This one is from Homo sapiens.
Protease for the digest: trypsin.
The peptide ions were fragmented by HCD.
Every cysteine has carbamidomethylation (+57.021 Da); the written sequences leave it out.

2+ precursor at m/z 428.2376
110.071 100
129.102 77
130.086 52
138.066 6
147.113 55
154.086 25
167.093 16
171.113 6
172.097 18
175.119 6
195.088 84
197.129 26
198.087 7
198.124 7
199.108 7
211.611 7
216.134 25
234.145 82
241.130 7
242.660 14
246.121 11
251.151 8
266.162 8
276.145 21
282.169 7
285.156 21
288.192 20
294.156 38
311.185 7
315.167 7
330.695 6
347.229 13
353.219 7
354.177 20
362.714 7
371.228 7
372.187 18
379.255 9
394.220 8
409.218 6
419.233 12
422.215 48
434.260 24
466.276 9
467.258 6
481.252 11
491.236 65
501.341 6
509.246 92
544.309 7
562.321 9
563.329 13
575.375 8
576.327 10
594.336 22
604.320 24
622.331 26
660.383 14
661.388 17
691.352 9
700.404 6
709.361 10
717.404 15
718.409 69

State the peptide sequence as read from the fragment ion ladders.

The precursor at m/z 428.2376, charge 2+, has a neutral mass of 854.461 Da.

With water plus a proton (19.018) as the starting point, the y ladder from the C-terminus reads:
y1 147.113: +128.095 = K
y2 234.145: +87.032 = S
y3 347.229: +113.084 = L/I
y4 434.260: +87.031 = S
y5 562.321: +128.061 = Q
y6 661.388: +99.067 = V
y7 718.409: +57.021 = G
Going from the last y ion to the whole peptide (MH+): 137.06 = H

The b series goes from the N-terminus, and its starting value is a proton (1.007):
b2 195.088: +194.081 = a gap (could be G + H, in either order)
b3 294.156: +99.068 = V
b4 422.215: +128.059 = Q
b5 509.246: +87.031 = S
b6 622.331: +113.085 = L/I
b7 709.361: +87.030 = S
How far from the last b ion to MH+ minus water? 128.10 = K

Record: peptide HGVQSLSK, matched; mass 854.461 Da, calculated. Caveat: nothing in these steps tells L from I.

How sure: 0.99
What each peak is: imm H = 110.071 | y1-18 = 129.102 | y1-17 = 130.086 | y1 = 147.113 | a2 = 167.093 | b2 = 195.088 | b4^2+ = 211.611 | y2-18 = 216.134 | y2 = 234.145 | b5-18^2+ = 246.121 | a3 = 266.162 | b3-18 = 276.145 | int. GVQ = 285.156 | b3 = 294.156 | int. VQS = 315.167 | y3 = 347.229 | int. GVQS = 372.187 | a4 = 394.220 | precursor-18^2+ = 419.233 | b4 = 422.215 | y4 = 434.260 | a5 = 481.252 | b5-18 = 491.236 | b5 = 509.246 | y5-18 = 544.309 | y5 = 562.321 | a6 = 594.336 | b6-18 = 604.320 | b6 = 622.331 | y6 = 661.388 | b7-18 = 691.352 | y7-18 = 700.404 | b7 = 709.361 | y7 = 718.409